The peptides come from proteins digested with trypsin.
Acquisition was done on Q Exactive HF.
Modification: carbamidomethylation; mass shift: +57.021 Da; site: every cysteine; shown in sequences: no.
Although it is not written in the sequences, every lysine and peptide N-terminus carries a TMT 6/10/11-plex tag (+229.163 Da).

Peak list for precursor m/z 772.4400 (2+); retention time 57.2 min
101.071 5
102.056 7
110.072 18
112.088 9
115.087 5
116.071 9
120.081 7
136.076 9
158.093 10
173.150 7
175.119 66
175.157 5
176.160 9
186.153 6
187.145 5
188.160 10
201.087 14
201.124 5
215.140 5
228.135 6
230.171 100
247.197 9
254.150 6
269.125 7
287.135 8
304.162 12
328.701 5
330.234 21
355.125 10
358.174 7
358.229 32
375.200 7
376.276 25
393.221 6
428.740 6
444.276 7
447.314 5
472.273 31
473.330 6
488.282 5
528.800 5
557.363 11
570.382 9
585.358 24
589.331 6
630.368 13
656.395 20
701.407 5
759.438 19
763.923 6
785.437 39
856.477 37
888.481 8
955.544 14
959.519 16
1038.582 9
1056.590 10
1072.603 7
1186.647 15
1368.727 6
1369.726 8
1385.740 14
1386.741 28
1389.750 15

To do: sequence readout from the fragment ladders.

Precursor (2+) at m/z 772.4400: neutral mass 1542.865 Da.

In the y series, reading runs from the C-terminus and begins at water plus a proton (19.018):
y1 175.119: +156.101 = R
y2 304.162: +129.043 = E
y3 375.200: +71.038 = A
y4 488.282: +113.082 = L/I
y5 589.331: +101.049 = T
y7 759.438: +170.107 = a gap that fits A + V, or G + L/I (order open)
y8 888.481: +129.043 = E
y9 959.519: +71.038 = A
y10 1072.603: +113.084 = L/I
y11 1186.647: +114.044 = N
Taking the last y ion from MH+ leaves 357.23 = Q with the terminal +229.16

Reading the b ions from the N-terminus, with a proton (1.007) as the start:
b1 358.229: +357.222 = Q with the terminal +229.16
b2 472.273: +114.044 = N
b3 585.358: +113.085 = L/I
b4 656.395: +71.037 = A
b5 785.437: +129.042 = E
b6 856.477: +71.040 = A
b7 955.544: +99.067 = V
b8 1056.590: +101.046 = T

The matching peptide is QNLAEAVTLAER; 1542.857 Da is its calculated mass. The ladders do not distinguish L from I.

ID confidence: near certain, 99%
Fragment matches: 175.119 y1, 304.162 y2, 375.200 y3, 488.282 y4, 589.331 y5, 759.438 y7, 888.481 y8, 959.519 y9, 1072.603 y10, 1186.647 y11, 358.229 b1, 472.273 b2, 585.358 b3, 656.395 b4, 785.437 b5, 856.477 b6, 955.544 b7, 1056.590 b8, 158.093 y1-NH3, 287.135 y2-NH3, 358.174 y3-NH3, 1038.582 b8-H2O, 330.234 a1, 444.276 a2, 557.363 a3, 763.923 precursor-NH3^2+, 187.145 int(TL-CO), 201.087 int(AE), 201.124 int(VT), 215.140 int(TL), 228.135 int(NL), 101.071 immonium Q, 102.056 immonium E, 112.088 immonium R-NH3, 230.171 tag ion